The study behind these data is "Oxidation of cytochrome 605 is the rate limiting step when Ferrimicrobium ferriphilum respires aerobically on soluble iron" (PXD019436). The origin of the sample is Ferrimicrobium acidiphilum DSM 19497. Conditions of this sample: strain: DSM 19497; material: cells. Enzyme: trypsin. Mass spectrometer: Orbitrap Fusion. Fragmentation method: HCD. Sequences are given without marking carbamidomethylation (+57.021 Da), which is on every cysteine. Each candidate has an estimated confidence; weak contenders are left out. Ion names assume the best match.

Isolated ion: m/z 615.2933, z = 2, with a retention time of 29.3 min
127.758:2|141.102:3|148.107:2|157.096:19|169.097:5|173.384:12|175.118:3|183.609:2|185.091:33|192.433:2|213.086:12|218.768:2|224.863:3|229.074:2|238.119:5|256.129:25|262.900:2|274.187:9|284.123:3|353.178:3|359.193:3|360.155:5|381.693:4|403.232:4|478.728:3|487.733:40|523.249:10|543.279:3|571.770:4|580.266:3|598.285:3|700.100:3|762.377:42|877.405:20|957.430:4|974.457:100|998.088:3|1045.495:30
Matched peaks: 175.118 = y1, 274.187 = y2, 403.232 = y3, 762.377 = y6, 381.693 = y6(2+), 877.405 = y7, 974.457 = y8, 487.733 = y8(2+), 1045.495 = y9, 523.249 = y9(2+), 571.770 = y10(2+), 185.091 = b2, 256.129 = b3, 353.178 = b4, 598.285 = y5-17, 957.430 = y8-17, 478.728 = y8-18(2+), 238.119 = b3-18, 157.096 = a2, 141.102 = int. PA-28, 169.097 = int. PA, 213.086 = int. PD, 284.123 = int. APD, 360.155 = int. PDF
Rank 1: SPAPDFPDEVR (confidence 0.99)
Formula: C54H80N14O19
Theoretical neutral mass: 1228.5724 Da
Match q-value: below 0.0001
Protein: biotin carboxylase (accA1, A0A0D8FYI1)
Protein positions: 242-252
Cleavage: one end was not made by the enzyme
Stretches of unproven order: F6-D8